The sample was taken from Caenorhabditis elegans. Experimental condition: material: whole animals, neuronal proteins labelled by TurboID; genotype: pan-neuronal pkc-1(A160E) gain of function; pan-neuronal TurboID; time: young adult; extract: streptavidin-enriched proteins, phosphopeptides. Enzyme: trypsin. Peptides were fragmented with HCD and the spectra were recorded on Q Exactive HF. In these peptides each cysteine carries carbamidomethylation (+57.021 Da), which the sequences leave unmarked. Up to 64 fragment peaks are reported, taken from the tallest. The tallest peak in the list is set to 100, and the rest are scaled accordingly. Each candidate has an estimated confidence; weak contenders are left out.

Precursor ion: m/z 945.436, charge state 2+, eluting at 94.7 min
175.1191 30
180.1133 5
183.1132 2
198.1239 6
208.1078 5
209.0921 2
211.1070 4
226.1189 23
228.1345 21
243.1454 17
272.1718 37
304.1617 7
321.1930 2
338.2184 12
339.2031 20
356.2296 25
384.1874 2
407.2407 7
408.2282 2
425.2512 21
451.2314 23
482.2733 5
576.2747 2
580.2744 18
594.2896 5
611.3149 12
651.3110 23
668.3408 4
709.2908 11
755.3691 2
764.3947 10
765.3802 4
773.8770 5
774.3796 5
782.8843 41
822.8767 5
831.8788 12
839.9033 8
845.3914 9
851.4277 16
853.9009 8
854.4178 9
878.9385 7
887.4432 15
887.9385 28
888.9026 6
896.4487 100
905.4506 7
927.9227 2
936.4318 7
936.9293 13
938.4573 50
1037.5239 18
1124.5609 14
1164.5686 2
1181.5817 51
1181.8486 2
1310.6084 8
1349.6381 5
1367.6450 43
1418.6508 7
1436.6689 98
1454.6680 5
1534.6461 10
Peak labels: 175.1191 -> y1 | 304.1617 -> y2 | 451.2314 -> y3 | 580.2744 -> y4 | 651.3110 -> y5 | 764.3947 -> y6 | 851.4277 -> y7 | 938.4573 -> y8 | 1037.5239 -> y9 | 1124.5609 -> y10 | 1181.5817 -> y11 | 1367.6450 -> y13 | 1534.6461 -> y14 | 831.8788 -> y15^2 | 888.9026 -> y16^2 | 228.1345 -> b2 | 356.2296 -> b3 | 709.2908 -> b6 | 1310.6084 -> b13 | 1349.6381 -> y13-18 | 1436.6689 -> y14-98 | 782.8843 -> y15-98^2 | 839.9033 -> y16-98^2 | 211.1070 -> b2-17 | 338.2184 -> b3-18 | 339.2031 -> b3-17 | 425.2512 -> b4-98 | 482.2733 -> b5-98 | 611.3149 -> b6-98 | 668.3408 -> b7-98 | 755.3691 -> b8-98 | 896.4487 -> precursor-98^2 | 936.4318 -> precursor-18^2 | 936.9293 -> precursor-17^2 | 243.1454 -> int(NK)
Putative peptide: LNKS(+79.97)GEGSVSSLAEFER
Confidence: 0.99
Also possible: none in contention
Elemental formula: C76H125N22O32P; Monoisotopic mass: 1888.8568 Da; Matched intensity: 78%; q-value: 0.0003; Protein's organism: Caenorhabditis elegans; Observed mass: 1888.857 Da